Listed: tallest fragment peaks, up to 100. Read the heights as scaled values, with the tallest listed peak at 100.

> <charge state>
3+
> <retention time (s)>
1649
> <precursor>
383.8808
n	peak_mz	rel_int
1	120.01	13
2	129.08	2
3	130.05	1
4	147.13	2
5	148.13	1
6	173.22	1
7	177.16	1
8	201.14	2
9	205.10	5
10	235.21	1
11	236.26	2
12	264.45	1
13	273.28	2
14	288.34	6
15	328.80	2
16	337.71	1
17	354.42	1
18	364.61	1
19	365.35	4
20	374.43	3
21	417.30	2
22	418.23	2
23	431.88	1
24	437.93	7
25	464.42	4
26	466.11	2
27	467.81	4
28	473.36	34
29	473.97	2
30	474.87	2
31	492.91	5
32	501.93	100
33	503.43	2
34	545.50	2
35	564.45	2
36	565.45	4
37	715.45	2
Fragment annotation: 288.34 y2+, 417.30 y3+, 437.93 y7++, 473.36 y8++, 501.93 y9++, 205.10 b2+, 464.42 y8-H2O++, 492.91 y9-H2O++, 715.45 b7-H2O+, 120.01 imm(F)
Best candidate: FGATVEKELR
Estimated confidence: very strong

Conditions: The sample under study is from Magallana gigas. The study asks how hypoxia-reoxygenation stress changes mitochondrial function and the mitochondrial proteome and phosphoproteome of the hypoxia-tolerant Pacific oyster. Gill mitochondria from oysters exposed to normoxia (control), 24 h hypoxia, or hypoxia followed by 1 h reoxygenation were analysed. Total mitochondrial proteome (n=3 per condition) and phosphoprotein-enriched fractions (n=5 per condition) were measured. Conditions of this sample: material: gill mitochondria. Cleaved with trypsin. Fragmentation technique: CID. Fragment masses are of low resolution, good to about 0.5 m/z.